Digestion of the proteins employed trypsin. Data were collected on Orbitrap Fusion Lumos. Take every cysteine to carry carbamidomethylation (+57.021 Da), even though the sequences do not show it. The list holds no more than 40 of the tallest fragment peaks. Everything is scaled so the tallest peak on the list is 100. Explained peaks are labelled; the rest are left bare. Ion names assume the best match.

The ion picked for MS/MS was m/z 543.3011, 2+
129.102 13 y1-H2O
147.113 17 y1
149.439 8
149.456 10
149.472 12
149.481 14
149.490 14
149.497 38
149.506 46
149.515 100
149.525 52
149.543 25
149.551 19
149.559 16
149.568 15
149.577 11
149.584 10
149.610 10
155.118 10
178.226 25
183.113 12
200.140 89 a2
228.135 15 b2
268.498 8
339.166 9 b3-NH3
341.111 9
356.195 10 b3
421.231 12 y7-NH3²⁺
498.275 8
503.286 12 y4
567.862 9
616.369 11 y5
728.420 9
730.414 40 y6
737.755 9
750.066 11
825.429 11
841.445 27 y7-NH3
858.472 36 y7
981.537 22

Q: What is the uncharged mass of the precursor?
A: The value is 1084.588 Da, the product of (m/z − 1.00728) and 2.

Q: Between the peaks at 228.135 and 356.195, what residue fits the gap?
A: Gap of 128.060 observed, consistent with residue mass 128.059 for glutamine (Q).

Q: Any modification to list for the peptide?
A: No modification to report.

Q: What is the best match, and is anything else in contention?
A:
1. NLQNLENIK (0.99)